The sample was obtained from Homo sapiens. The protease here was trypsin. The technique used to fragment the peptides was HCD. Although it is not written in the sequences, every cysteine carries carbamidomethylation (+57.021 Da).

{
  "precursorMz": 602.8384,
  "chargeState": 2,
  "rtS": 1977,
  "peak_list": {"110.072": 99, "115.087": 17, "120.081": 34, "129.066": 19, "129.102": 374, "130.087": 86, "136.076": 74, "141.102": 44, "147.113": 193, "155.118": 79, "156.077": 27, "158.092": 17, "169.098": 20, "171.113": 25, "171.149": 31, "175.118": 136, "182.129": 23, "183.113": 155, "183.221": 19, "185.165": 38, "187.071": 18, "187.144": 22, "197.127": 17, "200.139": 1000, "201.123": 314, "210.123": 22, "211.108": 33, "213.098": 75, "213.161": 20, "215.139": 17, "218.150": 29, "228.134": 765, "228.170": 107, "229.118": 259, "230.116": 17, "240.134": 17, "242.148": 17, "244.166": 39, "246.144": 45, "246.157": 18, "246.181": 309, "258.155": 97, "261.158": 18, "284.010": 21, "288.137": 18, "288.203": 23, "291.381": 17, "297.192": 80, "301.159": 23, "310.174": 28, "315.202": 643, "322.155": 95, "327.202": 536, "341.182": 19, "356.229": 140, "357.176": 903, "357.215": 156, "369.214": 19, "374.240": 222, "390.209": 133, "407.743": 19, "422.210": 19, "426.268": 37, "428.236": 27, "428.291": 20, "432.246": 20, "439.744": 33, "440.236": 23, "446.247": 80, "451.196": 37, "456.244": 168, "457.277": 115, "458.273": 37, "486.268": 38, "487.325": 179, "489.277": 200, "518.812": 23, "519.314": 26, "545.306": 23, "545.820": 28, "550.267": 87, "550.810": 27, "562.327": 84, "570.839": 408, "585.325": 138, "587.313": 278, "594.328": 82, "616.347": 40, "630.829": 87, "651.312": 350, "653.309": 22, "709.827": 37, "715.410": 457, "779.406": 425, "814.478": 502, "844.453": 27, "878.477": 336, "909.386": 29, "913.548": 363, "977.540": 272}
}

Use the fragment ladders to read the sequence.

Precursor record: m/z 602.8384 | charge 2+ | neutral mass 1203.662 Da.

y ladder, starting at 19.018 for water plus a proton, read from the C-terminus:
y1 175.118: +156.100 = R
y2 322.155: +147.037 = M(+15.99)
y3 451.196: +129.041 = E
y4 550.267: +99.071 = V
y5 651.312: +101.045 = T
y6 779.406: +128.094 = K
y7 878.477: +99.071 = V
y8 977.540: +99.063 = V
From the last y ion to the whole peptide (MH+): 227.13 = perhaps A + R, or L/I + N, or Q + V (order unknown)

b ladder (N-terminus first), start = proton (1.007):
b2 228.134: +227.127 = perhaps A + R, or L/I + N, or Q + V (order unknown)
b3 327.202: +99.068 = V
b4 426.268: +99.066 = V

These steps get as far as [gap 227.127]VVKTVEM[+15.9949]R, leaving the gaps open.

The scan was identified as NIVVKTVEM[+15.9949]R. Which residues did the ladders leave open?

NI weighs 227.127, for the gap of 227.127.
The whole peptide comes to 1203.665 Da, against 1203.662 measured.

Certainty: 0.99
Fragment matches: 158.092 -> y1-17; 175.118 -> y1; 200.139 -> a2; 210.123 -> b2-18; 211.108 -> b2-17; 228.134 -> b2; 258.155 -> y2-64; 310.174 -> b3-17; 322.155 -> y2; 327.202 -> b3; 390.209 -> y6^2; 407.743 -> y7-64^2; 426.268 -> b4; 439.744 -> y7^2; 451.196 -> y3; 457.277 -> y8-64^2; 486.268 -> y4-64; 489.277 -> y8^2; 545.820 -> y9^2; 550.267 -> y4; 570.839 -> precursor-64^2; 587.313 -> y5-64; 594.328 -> precursor-17^2; 651.312 -> y5; 715.410 -> y6-64; 779.406 -> y6; 814.478 -> y7-64; 878.477 -> y7; 913.548 -> y8-64; 977.540 -> y8